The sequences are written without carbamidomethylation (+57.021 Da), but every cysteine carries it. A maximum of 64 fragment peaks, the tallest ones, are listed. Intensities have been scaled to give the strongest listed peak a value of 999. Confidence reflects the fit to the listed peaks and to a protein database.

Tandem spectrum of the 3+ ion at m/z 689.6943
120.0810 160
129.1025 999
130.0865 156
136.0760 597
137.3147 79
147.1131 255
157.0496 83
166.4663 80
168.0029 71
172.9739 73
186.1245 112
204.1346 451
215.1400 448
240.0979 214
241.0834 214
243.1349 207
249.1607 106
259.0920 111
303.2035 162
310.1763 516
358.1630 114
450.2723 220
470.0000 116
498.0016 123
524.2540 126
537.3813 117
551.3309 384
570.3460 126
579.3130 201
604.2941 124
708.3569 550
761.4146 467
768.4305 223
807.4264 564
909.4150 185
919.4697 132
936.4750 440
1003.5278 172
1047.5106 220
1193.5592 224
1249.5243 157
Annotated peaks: imm. F = 120.08 | y_1-H2O = 129.10 | y_1-NH3 = 130.09 | imm. Y = 136.08 | y_1 = 147.11 | y_2-H2O = 186.12 | y_2 = 204.13 | a_2 = 215.14 | internal-EE-H2O = 241.08 | b_2 = 243.13 | internal-EE = 259.09 | y_3 = 303.20 | internal-EVE = 358.16 | y_4 = 450.27 | y_9-NH3^2+ = 524.25 | y_5 = 579.31 | y_6 = 708.36 | b_6 = 761.41 | y_7 = 807.43 | y_8 = 936.48 | y_9-NH3 = 1047.51 | y_10 = 1193.56
Top hit: LEKVQYLEQEVEEFVGK, near certain
Modifications: none
Molecular formula: C94H147N21O31
Bonds covered: 11 of 16
Protein: BAG family molecular chaperone regulator 4 (BAG4, O95429)
Position in protein: 387-403
Order not shown by the fragments: L1-E2, K3-Y6, E8-Q9

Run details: In terms of species, the sample is from Homo sapiens. Peptides were fragmented with HCD.